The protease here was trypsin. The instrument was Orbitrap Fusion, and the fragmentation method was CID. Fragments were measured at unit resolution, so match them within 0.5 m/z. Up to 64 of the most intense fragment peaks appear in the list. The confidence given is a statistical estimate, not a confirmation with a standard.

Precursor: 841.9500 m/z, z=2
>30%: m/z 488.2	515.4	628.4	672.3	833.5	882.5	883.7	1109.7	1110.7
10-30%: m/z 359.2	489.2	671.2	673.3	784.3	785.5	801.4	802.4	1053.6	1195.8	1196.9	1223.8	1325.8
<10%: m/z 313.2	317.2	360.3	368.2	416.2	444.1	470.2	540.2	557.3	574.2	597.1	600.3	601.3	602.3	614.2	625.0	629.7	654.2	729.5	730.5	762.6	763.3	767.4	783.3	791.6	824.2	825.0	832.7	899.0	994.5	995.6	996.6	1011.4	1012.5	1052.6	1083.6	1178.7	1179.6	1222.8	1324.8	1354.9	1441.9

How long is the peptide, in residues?
Peptide length = 16 residues.

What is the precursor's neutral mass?
1681.885 Da, where the mass equals 2 times (m/z − 1.00728).

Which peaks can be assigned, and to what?
y3 (359.2); y4 (488.2); y5 (601.3); y6 (672.3); y8 (882.5); y9 (995.6); y10 (1052.6); y11 (1109.7); y12 (1222.8); b5 (574.2); b8 (801.4); b10 (1011.4); b12 (1195.8); y4-18 (470.2); y7-18 (767.4); b3-17 (313.2); b4-17 (444.1); b5-17 (557.3); b6-17 (614.2); b7-17 (671.2); b8-18 (783.3); b8-17 (784.3); b10-17 (994.5); b12-17 (1178.7); y3 M+1 (360.3); y4 M+1 (489.2); y6 M+1 (673.3)

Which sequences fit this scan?
QNSMLGGLPIAIEPSR (confidence 99%)

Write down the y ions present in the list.
y3, y4, y5, y6, y8, y9, y10, y11 and y12.

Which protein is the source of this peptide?
Ribosome production factor 1 (PAPYR_6219, A0ABQ8UI52), residues 347 to 362.